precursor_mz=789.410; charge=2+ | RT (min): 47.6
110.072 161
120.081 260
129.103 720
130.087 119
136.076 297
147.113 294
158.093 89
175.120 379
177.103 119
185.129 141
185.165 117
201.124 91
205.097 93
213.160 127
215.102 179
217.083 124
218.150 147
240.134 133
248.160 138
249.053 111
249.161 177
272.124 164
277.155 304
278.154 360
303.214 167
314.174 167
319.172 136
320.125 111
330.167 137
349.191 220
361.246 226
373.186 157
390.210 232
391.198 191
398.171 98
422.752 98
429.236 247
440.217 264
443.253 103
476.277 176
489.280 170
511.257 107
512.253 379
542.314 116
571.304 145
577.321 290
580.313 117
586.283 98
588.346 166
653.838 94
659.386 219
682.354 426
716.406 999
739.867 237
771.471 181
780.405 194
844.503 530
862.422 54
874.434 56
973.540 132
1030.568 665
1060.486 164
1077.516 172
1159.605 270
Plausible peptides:
#1 VDGFEGEKGAVVAGSR 0.90
Calculated mass: 1576.7845 Da | Observed mass: 1576.805 Da | Stretches of unproven order: G14-S15
Ion assignments: 120.08 -> F immonium | 158.09 -> y1-NH3 | 175.12 -> y1 | 177.10 -> int GF-CO | 205.10 -> int GF | 215.10 -> b2 | 272.12 -> b3 | 319.17 -> y3 | 320.13 -> int DGF | 373.19 -> y4-NH3 | 390.21 -> y4 | 422.75 -> y9^2+ | 489.28 -> y5 | 571.30 -> y12-H2O^2+ | 580.31 -> y12^2+ | 586.28 -> b12-NH3^2+ | 588.35 -> y6 | 653.84 -> y13^2+ | 659.39 -> y7 | 682.35 -> y14^2+ | 716.41 -> y8 | 739.87 -> y15^2+ | 780.41 -> parent-H2O^2+ | 844.50 -> y9 | 973.54 -> y10 | 1030.57 -> y11 | 1159.61 -> y12

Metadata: This one is from Homo sapiens. Experimental condition: material: colon mucosa biopsy (sigmoid); clinical group: ulcerative colitis (non-inflamed tissue); method: nanoLC C18, Q Exactive Plus, positive DDA, label-free. Ion dissociation was performed by HCD.